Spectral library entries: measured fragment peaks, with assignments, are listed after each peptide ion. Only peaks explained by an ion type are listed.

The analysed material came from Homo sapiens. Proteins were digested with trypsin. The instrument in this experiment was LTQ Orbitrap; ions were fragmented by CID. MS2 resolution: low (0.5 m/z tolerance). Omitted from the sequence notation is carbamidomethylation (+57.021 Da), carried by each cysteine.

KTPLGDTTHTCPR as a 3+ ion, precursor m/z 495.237
212.14,3 b2-H2O
230.23,2 b2
335.90,3 y5²⁺
419.04,14 y11³⁺
428.01,2 y7-H2O²⁺
432.29,3 y3
436.96,12 y7²⁺
452.67,4 y12³⁺
522.95,7 y9²⁺
533.19,6 y4
579.52,5 y10²⁺
612.52,3 b6
619.00,22 y11-H2O²⁺
628.00,100 y11²⁺
669.51,11 y12-H2O²⁺
678.52,30 y12²⁺
Match confidence: 0.99